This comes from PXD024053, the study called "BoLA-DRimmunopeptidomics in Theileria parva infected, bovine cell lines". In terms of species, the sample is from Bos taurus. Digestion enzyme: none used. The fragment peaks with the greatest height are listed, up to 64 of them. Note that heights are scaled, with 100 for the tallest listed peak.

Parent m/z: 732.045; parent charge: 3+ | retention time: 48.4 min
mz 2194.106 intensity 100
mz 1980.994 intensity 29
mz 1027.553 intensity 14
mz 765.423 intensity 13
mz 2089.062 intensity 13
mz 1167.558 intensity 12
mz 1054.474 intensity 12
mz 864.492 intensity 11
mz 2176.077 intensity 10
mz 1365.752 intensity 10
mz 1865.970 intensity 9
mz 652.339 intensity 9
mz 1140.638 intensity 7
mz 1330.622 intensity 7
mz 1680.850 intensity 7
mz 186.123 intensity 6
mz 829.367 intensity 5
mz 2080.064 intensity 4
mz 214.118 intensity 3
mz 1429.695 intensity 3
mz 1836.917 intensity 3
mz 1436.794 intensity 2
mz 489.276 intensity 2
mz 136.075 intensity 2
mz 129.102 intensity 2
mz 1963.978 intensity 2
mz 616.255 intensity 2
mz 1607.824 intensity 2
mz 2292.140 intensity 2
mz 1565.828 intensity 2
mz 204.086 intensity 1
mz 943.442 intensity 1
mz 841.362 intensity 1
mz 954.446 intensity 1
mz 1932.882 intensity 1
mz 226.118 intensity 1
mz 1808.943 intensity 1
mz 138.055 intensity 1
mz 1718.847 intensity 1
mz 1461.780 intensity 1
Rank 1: NVDGKDEAPQLYVLYEKGR [0.99]
Modifications: none; Bonds covered: 14 of 18; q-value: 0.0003; Protein match: Sialidase-1 (NEU1, A6BMK7); Residues: 379-397; Taxon: Bos taurus; Observed mass: 2193.113 Da
Assigned peaks: {"489.28": "y4", "652.34": "y5", "765.42": "y6", "864.49": "y7", "1027.55": "y8", "1140.64": "y9", "1365.75": "y11", "1436.79": "y12", "1565.83": "y13", "1680.85": "y14", "1808.94": "y15", "1865.97": "y16", "1980.99": "y17", "2080.06": "y18", "214.12": "b2", "829.37": "b8", "1054.47": "b10", "1167.56": "b11", "1330.62": "b12", "1429.70": "b13", "1963.98": "y17-NH3", "186.12": "a2", "2194.11": "precursor", "226.12": "internal-PQ", "136.08": "immonium Y"}